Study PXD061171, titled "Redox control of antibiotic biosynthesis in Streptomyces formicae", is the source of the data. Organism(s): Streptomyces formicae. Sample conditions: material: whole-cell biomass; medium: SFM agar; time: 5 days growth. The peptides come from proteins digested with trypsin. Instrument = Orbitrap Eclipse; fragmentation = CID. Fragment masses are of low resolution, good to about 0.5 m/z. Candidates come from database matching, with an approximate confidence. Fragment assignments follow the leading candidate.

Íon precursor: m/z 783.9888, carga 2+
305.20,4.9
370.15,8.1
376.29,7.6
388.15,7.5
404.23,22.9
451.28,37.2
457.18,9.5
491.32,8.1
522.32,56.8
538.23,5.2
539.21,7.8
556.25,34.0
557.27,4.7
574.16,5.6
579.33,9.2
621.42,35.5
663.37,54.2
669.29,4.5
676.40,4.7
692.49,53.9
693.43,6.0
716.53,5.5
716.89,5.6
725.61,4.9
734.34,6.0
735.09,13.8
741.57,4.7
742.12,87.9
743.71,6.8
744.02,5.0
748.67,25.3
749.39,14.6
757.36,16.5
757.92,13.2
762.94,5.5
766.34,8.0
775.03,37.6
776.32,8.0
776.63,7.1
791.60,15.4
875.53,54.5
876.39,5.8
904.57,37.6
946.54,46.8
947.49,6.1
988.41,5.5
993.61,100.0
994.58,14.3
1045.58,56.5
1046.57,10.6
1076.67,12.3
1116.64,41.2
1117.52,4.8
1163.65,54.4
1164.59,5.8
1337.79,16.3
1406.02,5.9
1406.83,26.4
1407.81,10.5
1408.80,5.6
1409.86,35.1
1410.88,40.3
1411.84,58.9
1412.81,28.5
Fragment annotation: 451.28 [y1 +K[TMTpro]] | 621.42 [y3 +AV] | 692.49 [y4 +A] | 791.60 [y5 +V] | 993.61 [y7 +SD] | 1163.65 [y9 +GL] | 404.23 [b1 +[TMTpro]-V] | 776.32 [b5] | 875.53 [b6 +V] | 946.54 [b7 +A] | 1116.64 [b9 +AV] | 376.29 [a1] | 775.03 [precursor-H2O²⁺] | 693.43 [y4 13C] | 876.39 [b6 13C] | 947.49 [b7 13C] | 994.58 [y7 13C] | 1117.52 [b9 13C] | 1164.59 [y9 13C]
Sequence: [TMTpro]-VGLSDVAAVK[TMTpro] - leaning; alternatively [TMTpro]-VGLSDVAVAK[TMTpro] - doubtful
Observed mass: 1565.963 Da